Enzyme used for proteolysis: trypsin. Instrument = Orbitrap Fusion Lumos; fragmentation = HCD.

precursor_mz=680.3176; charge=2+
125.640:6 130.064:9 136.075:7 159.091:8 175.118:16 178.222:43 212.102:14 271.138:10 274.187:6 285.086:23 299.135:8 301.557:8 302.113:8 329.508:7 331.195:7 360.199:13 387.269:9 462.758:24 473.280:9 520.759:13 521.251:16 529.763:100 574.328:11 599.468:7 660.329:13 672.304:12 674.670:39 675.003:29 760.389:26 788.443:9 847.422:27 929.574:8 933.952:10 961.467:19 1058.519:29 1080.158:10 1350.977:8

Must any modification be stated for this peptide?
No modification to report.

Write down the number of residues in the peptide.
Its length is 12 residues.

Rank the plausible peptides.
WDPNSGETIGQR
Confidence: 99%

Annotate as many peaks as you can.
159.091 (W immonium), 175.118 (y1), 212.102 (int. PN), 299.135 (int. PNS), 302.113 (b2), 360.199 (y3), 473.280 (y4), 520.759 (y10-H2O++), 521.251 (y10-NH3++), 529.763 (y10++), 574.328 (y5), 760.389 (y7), 847.422 (y8), 961.467 (y9), 1058.519 (y10)

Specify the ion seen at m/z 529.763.
At m/z 529.763: y10++, corresponding to the last 10 residues (PNSGETIGQR), charge 2+.

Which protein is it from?
Polyketide synthase PKS13 (pks13, I7FMV0), residues 1256 to 1267; number of other genes with the same peptide: 1.

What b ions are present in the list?
b2.

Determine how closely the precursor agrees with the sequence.
By calculation the m/z is 680.3180, which means an error of -0.6 ppm.